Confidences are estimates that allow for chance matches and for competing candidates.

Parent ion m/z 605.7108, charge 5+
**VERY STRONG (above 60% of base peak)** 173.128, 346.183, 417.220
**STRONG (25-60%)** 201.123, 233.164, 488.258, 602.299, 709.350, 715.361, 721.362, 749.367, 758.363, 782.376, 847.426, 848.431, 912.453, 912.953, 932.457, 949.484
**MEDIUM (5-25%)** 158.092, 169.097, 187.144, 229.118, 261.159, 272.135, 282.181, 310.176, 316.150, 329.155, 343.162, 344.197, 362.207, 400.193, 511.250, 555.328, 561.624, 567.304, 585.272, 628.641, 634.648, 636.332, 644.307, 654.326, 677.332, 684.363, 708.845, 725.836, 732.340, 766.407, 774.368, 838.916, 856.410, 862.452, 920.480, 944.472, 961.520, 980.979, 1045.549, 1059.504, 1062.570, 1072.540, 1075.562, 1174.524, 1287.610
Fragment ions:
158.09: y1-NH3+
233.16: a2+
261.16: b2+
272.14: y2-NH3+
329.16: y3-NH3+
344.20: b3-H2O+
346.18: y3+
362.21: b3+
400.19: y4-NH3+
417.22: y4+
488.26: y5+
585.27: y6-NH3+
602.30: y6+
732.34: y7-NH3+
749.37: y7+
862.45: y8+
932.46: y9-NH3+
949.48: y9+
1045.55: y10-NH3+
1062.57: y10+
Matches: {"IFTLNHSM[+15.9949]RPHNDVFHISIFNAAGNR": 0.80, "IFTLNHSMRPHNDVFH[+15.9949]ISIFNAAGNR": 0.10}
Protein: Complement C4 (LOC106573398, A0ABM3EVL7) | Protein positions: 146-171 | Organism: Salmo salar | Observed mass: 3023.518 Da
Probable co-eluting peptide: IPAINDLNLYEHTGLK [z=3] - b3+ 282.18, y5+ 555.33, y6+ 684.36, y7+ 847.43

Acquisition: Sample species: Salmo salar. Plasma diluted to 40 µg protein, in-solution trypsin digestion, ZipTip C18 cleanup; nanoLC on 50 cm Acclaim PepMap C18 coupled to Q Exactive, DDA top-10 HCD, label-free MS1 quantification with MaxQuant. The sample: material: blood plasma. Protease used: trypsin. MS/MS acquired on Q Exactive.